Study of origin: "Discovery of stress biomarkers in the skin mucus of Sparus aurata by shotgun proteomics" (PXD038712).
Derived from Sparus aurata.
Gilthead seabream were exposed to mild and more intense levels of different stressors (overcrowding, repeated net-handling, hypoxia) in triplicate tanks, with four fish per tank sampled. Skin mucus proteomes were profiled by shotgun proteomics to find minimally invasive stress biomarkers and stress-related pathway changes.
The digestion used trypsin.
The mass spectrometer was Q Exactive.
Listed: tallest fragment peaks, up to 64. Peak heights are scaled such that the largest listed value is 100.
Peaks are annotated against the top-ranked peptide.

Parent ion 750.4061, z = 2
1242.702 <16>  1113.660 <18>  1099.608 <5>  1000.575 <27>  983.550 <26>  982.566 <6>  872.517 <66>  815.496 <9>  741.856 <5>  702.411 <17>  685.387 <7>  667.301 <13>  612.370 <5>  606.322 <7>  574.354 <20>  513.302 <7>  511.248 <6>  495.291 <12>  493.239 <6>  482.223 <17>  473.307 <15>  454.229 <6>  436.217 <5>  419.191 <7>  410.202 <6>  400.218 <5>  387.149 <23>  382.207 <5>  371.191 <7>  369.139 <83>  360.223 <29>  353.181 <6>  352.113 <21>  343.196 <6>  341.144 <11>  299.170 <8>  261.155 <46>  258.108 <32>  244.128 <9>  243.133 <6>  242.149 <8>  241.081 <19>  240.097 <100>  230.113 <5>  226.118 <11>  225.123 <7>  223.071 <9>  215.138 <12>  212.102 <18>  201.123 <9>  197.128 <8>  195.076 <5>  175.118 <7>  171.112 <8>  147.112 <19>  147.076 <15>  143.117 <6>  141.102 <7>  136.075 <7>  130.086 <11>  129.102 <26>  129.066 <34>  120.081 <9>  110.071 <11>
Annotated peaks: 240.10 is b2-H2O | 369.14 is b3-H2O | 872.52 is y8 | 261.16 is y2 | 258.11 is b2 | 360.22 is y3 | 1000.58 is y9 | 129.10 is y1-H2O | 983.55 is y9-NH3 | 387.15 is b3 | 574.35 is y5 | 241.08 is b2-NH3 | 147.11 is y1 | 1113.66 is y10 | 482.22 is b4-H2O | 702.41 is y6 | 1242.70 is y11 | 473.31 is y4 | 667.30 is b6-H2O | 215.14 is int(TL) | 130.09 is y1-NH3 | 815.50 is y7 | 244.13 is y2-NH3 | 242.15 is int(LQ) | 171.11 is int(GL) | 197.13 is int(TL-H2O) | 299.17 is int(LQG) | 685.39 is y6-NH3 | 225.12 is int(EL-H2O) | 371.19 is int(QEL) | 343.20 is y3-NH3 | 982.57 is y9-H2O | 353.18 is int(QEL-H2O) | 143.12 is int(GL-CO) | 243.13 is int(EL) | 400.22 is int(GLQT) | 230.11 is a2
Leading candidate: EQELQGLQTLVNK
How sure: almost certain
Mods: none
Formula: C64H110N18O23
Precursor error: -1.0 ppm
Share of listed intensity explained: 74%
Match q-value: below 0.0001
Taxon: Sparus aurata
Precursor neutral mass: 1498.798 Da
Order not shown by the fragments: E1-Q2